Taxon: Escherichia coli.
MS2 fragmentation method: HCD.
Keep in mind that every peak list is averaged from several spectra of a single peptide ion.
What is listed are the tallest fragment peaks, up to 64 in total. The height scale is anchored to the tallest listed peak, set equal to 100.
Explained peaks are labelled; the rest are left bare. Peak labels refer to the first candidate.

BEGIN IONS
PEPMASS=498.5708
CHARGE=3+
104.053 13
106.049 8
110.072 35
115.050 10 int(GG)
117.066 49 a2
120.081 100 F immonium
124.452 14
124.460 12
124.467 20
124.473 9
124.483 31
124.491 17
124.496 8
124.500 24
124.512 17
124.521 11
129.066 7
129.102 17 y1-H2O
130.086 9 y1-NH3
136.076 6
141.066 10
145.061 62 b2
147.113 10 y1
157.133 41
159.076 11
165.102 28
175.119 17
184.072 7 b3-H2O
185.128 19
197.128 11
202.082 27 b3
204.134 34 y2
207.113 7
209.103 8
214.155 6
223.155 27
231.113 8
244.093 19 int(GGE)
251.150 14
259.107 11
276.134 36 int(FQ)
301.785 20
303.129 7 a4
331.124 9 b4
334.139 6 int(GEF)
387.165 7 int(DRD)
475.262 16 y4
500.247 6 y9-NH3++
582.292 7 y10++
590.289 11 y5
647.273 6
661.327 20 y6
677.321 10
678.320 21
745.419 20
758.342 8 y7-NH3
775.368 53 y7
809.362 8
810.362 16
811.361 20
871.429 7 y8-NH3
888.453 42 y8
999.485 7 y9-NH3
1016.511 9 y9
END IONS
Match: SGGEFQLNADRDGK (very high)
Intensity explained: 51%; Organism: Escherichia coli; Order taken from the database: S1-G2, R11-D12